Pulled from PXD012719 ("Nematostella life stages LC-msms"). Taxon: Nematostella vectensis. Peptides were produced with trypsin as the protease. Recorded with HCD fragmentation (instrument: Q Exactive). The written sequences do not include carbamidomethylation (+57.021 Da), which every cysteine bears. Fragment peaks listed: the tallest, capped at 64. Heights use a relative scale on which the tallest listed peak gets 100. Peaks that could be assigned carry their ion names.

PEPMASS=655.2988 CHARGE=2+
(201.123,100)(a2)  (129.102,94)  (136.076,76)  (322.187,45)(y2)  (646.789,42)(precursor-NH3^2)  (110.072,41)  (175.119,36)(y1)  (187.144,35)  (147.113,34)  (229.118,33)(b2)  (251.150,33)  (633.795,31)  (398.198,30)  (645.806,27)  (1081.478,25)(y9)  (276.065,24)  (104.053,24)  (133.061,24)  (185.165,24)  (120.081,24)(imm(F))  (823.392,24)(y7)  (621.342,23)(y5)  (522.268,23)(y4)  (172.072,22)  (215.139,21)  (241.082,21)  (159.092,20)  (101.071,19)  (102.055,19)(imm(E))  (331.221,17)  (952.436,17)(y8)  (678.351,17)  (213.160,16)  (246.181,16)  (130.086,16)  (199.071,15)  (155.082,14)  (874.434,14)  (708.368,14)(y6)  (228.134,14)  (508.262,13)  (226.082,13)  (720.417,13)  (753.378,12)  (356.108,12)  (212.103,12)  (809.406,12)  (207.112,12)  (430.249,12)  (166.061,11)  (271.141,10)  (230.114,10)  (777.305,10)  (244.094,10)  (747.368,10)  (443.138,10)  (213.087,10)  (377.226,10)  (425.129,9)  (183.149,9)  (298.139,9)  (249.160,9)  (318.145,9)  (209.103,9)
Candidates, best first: {"DIEEDSVAEFR": 0.99}
PTMs: none | Elemental formula: C55H84N14O23 | Monoisotopic mass: 1308.5834 Da | Precursor mass error: -0.3 ppm | Share of listed intensity explained: 30% | Bonds covered: 8 of 10 | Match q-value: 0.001 | Protein: Uncharacterized protein (NEMVEDRAFT_v1g245153, A7SGM0) | Protein's organism: Nematostella vectensis | Observed mass: 1308.583 Da | Cleavage: one end was not made by the enzyme | Residues the ladder does not order: D1-I2, A8-E9